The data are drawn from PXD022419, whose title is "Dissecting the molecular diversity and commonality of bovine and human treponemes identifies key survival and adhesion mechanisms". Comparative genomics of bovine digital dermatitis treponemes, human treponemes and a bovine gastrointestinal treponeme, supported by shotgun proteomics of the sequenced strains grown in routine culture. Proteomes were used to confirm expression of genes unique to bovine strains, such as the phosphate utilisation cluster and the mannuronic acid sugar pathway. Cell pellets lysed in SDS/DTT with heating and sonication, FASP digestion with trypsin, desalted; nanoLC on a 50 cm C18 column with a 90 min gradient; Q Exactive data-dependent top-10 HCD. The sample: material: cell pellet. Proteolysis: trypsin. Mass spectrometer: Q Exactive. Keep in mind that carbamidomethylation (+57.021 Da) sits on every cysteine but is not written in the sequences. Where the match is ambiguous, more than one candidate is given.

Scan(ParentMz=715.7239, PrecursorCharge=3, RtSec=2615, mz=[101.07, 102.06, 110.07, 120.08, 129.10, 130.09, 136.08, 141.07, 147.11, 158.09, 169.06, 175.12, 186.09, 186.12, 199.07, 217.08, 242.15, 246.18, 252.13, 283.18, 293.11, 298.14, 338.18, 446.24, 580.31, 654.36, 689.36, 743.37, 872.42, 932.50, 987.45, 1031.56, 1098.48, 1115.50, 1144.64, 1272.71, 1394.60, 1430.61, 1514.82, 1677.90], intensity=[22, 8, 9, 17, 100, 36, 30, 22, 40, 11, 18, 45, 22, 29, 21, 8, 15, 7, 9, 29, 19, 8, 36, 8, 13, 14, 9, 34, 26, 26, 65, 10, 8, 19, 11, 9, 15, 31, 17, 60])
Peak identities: immonium Q (101.07) | immonium E (102.06) | y1-18 (129.10) | y1-17 (130.09) | immonium Y (136.08) | y1 (147.11) | a2 (158.09) | b2-17 (169.06) | b2 (186.09) | y2 (246.18) | y5-18^2 (252.13) | int PGK (283.18) | y4-18 (446.24) | y7 (689.36) | y9 (932.50) | y10 (1031.56) | y11 (1144.64) | y12 (1272.71) | y14 (1514.82) | y15 (1677.90)
Leading candidate: ANPGKYELQLVSRPAGMSVK, 99%
Modifications: none
Molecular formula: C94H157N27O28S
Precursor error: +4.0 ppm
Share of listed intensity explained: 52%
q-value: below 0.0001
Protein match: DUF4105 domain-containing protein (TPHV1_310011, A0A0B7GXR2)
Position in protein: 115-134